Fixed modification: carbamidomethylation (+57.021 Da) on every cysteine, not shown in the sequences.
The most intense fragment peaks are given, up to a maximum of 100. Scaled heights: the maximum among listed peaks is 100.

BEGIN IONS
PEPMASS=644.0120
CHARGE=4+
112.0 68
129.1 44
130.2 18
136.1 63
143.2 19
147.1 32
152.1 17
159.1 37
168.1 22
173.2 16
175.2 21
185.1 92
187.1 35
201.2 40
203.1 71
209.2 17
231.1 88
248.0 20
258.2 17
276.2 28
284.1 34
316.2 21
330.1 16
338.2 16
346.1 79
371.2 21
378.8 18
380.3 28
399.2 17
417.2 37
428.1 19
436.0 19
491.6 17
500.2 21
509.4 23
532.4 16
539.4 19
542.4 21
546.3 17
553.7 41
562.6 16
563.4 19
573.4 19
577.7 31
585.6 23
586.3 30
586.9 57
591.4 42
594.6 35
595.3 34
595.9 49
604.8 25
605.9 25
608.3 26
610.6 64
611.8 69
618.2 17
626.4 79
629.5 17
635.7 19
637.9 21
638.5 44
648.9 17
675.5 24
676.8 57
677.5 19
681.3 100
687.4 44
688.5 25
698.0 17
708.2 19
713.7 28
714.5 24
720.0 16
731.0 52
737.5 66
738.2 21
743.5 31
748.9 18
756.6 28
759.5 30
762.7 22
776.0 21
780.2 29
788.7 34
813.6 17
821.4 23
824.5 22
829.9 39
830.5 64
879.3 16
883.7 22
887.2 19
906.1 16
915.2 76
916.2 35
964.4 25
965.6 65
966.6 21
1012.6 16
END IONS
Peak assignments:
y_1: 147.1
y_2: 276.2
y_6: 759.5
y_8++: 509.4
y_12++: 731.0
y_13++: 788.7
y_17+++: 676.8
y_19+++: 743.5
b_2: 231.1
b_3: 346.1
b_4: 417.2
b_5: 546.3
b_11++: 585.6
y_1-H2O: 129.1
y_2-H2O: 258.2
b_4-H2O: 399.2
a_2: 203.1
Best hit: DDDAETGLT[Phospho]DGEEKEEPKEEEK (confidence 95%)
Theoretical neutral mass: 2572.0225 Da
Mass error: -1.4 ppm
Intensity explained: 21%
Protein: Synaptotagmin-1 (SYT1, P21579)
Taxon: Homo sapiens
Neutral mass: 2572.019 Da
Order taken from the database: T6-T9, E12-K14, P17-E20

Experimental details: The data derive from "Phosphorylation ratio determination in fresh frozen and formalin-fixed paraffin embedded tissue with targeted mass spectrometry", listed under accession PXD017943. Origin (species): Homo sapiens. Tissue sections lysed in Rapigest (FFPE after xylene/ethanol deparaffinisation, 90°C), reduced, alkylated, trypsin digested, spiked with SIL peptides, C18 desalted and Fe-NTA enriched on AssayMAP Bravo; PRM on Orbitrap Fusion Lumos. Conditions of this sample: material: fresh frozen brain tissue; clinical group: normal brain. The experiment used Orbitrap Fusion Lumos as its mass spectrometer. The fragment scans are low resolution (about ±0.5 m/z).